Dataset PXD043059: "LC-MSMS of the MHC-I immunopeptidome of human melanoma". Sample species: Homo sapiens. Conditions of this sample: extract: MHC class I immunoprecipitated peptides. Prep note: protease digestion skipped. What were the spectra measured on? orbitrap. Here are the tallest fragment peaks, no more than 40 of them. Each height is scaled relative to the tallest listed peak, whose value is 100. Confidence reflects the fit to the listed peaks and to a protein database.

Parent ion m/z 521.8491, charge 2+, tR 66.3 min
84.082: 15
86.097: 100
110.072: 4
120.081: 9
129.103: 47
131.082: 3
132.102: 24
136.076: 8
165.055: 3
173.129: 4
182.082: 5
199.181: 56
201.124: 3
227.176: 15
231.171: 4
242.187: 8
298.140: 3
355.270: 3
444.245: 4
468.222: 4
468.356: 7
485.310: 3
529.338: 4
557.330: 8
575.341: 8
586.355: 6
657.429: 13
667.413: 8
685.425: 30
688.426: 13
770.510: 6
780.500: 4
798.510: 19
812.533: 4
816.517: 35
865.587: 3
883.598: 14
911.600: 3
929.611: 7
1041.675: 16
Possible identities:
#1 LLKIKDTVL (0.98)
Modified residues: none
Chemical formula: C49H91N11O13
Calculated monoisotopic mass: 1041.6798 Da
Mass error: +3.7 ppm
Backbone bonds with an ion: 6 of 8
Protein's organism: Homo sapiens
Order taken from the database: K5-T7
Peaks accounted for:
132.102,y(1)
231.171,y(2)
575.341,y(5)
688.426,y(6)
816.517,y(7)
929.611,y(8)
227.176,b(2)
355.270,b(3)
468.356,b(4)
812.533,b(7)
911.600,b(8)
557.330,y(5)-H2O
798.510,y(7)-H2O
199.181,a(2)
883.598,a(8)
173.129,internal-TV-CO
201.124,internal-TV
242.187,internal-LK
444.245,internal-KDTV
485.310,internal-KIKD
84.082,imm K-NH3
86.097,imm L/I